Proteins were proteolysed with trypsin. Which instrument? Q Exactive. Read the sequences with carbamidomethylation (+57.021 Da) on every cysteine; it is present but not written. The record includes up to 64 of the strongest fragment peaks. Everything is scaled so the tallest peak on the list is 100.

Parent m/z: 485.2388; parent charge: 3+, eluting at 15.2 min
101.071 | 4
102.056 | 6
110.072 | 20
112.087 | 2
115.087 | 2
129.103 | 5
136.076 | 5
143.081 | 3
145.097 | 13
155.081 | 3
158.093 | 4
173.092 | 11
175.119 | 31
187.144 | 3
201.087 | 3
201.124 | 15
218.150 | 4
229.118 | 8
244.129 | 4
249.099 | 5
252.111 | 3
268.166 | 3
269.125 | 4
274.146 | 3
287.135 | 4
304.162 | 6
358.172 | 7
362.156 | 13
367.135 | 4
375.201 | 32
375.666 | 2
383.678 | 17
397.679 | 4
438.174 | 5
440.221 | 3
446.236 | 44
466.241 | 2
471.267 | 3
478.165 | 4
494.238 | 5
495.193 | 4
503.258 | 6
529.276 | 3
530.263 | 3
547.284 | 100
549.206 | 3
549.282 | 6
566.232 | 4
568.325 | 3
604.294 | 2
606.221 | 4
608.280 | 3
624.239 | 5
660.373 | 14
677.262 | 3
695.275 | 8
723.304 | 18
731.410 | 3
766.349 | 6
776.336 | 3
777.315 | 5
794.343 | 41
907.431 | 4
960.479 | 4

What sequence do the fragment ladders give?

Precursor at m/z 485.2388 and 3+, hence neutral mass 1452.695 Da.

y series, C-terminal residue first, counted from water plus a proton (19.018):
y1 175.119: +156.101 = R
y2 304.162: +129.043 = E
y3 375.201: +71.039 = A
y4 446.236: +71.035 = A
y5 547.284: +101.048 = T
y6 660.373: +113.089 = L/I
y7 731.410: +71.037 = A
y9 960.479: +229.069 = maybe D + N; order not shown
Subtracting the last y ion from MH+: 493.22 = a gap (residues unknown)

We read the b series from the N-terminus, starting from a proton (1.007):
b2 229.118: +228.111 = maybe D + L/I, or E + V, or M + P; order not shown
b4 494.238: +265.120 = maybe H + Q; order not shown
b5 608.280: +114.042 = N
b6 723.304: +115.024 = D
b7 794.343: +71.039 = A
b8 907.431: +113.088 = L/I

That gives <gap 228.111><gap 265.120>NDALTAAER; these steps do not settle the rest. I and L are not distinguished.

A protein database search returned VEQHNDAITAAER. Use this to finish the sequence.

VE weighs 228.111, for the gap of 228.111.
QH weighs 265.117, for the gap of 265.120.
Its calculated mass is 1452.696 Da, and the precursor gives 1452.695.

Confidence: confident
Peak assignments:
m/z 175.119: y(1)
m/z 304.162: y(2)
m/z 375.201: y(3)
m/z 446.236: y(4)
m/z 547.284: y(5)
m/z 274.146: y(5)++
m/z 660.373: y(6)
m/z 731.410: y(7)
m/z 960.479: y(9)
m/z 229.118: b(2)
m/z 494.238: b(4)
m/z 608.280: b(5)
m/z 723.304: b(6)
m/z 362.156: b(6)++
m/z 794.343: b(7)
m/z 397.679: b(7)++
m/z 907.431: b(8)
m/z 158.093: y(1)-NH3
m/z 287.135: y(2)-NH3
m/z 358.172: y(3)-NH3
m/z 529.276: y(5)-H2O
m/z 530.263: y(5)-NH3
m/z 604.294: y(11)-H2O++
m/z 776.336: b(7)-H2O
m/z 777.315: b(7)-NH3
m/z 201.124: a(2)
m/z 466.241: a(4)
m/z 766.349: a(7)
m/z 115.087: internal AA-CO
m/z 143.081: internal AA
m/z 145.097: internal TA-CO
m/z 155.081: internal TA-H2O
m/z 173.092: internal TA
m/z 201.087: internal AE
m/z 244.129: internal TAA
m/z 252.111: internal HN
m/z 367.135: internal HND
m/z 438.174: internal HNDA
m/z 495.193: internal QHND
m/z 101.071: immonium Q
m/z 102.056: immonium E
m/z 110.072: immonium H
m/z 112.087: immonium R-NH3